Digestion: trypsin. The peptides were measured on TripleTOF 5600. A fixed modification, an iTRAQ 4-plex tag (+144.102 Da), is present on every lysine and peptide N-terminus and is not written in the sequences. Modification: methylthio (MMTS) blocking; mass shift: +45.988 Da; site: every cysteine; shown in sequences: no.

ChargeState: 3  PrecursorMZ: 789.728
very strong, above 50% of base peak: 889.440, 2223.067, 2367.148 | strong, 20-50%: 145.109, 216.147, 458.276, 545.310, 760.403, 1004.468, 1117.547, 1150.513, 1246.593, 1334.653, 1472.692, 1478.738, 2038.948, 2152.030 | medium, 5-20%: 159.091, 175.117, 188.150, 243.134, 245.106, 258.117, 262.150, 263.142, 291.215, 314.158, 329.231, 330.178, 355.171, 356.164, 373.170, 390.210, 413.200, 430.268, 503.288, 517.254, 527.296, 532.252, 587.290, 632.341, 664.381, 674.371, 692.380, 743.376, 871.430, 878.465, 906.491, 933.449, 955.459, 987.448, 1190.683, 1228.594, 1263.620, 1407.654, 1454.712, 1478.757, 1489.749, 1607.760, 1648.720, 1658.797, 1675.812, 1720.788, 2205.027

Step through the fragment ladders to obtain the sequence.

Precursor m/z 789.728, charge 3+, neutral mass 2366.162 Da.

Starting from water plus a proton (19.018), the y series reads from the C-terminus:
y1 175.117: +156.099 = R
y2 262.150: +87.033 = S
y3 390.210: +128.060 = Q
y4 503.288: +113.078 = L/I
y5 632.341: +129.053 = E
y6 760.403: +128.062 = Q
y7 889.440: +129.037 = E
y8 1004.468: +115.028 = D
y9 1117.547: +113.079 = L/I
y10 1246.593: +129.046 = E
y? 1675.812: +429.219 = an open gap
y? 2038.948: +363.136 = an open gap
y? 2152.030: +113.082 = L/I
What remains between the final y ion and the whole peptide (MH+)? 215.14 = A with the terminal +144.10

The b-ion series, read from the N-terminus, with a start of 1.007 (one proton):
b1 216.147: +215.140 = A with the terminal +144.10
b2 329.231: +113.084 = L/I
b3 458.276: +129.045 = E
b4 545.310: +87.034 = S
b5 692.380: +147.070 = F
b6 878.465: +186.085 = W
b? 1478.738: +600.273 = an open gap

Between the cleavages of b 878.465 and y 1246.593, by the precursor mass: 243.12 = perhaps G + W, or R + S (order unknown)

Together the steps give ALESFW[gap 243.12]ELDEQELQSR, with each open stretch written as its mass. I and L are not distinguished.

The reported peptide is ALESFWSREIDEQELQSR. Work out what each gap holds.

243.12 = SR (calculated 243.133)
The whole peptide comes to 2366.162 Da, against 2366.162 measured.

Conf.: confident
Interpreted peaks: y7 889.440 | y17 2152.030 | y8 1004.468 | b3 458.276 | y10 1246.593 | y6 760.403 | b1 216.147 | y12-NH3 1472.692 | b11 1478.738 | b4 545.310 | y16 2038.948 | y9 1117.547 | cleaved tag 145.109 | b5-H2O 674.371 | b4-H2O 527.296 | y4 503.288 | y6-NH3 743.376 | y15++ 955.459 | y7-H2O 871.430 | a1 188.150 | b5 692.380 | imm W 159.091 | y5 632.341 | y13 1675.812 | a5 664.381 | y3 390.210 | y13-NH3 1658.797 | b12 1607.760 | y1 175.117 | b2 329.231 | y12 1489.749 | b6 878.465 | y2 262.150 | y10-H2O 1228.594 | y8-NH3 987.448 | int(LE) 243.134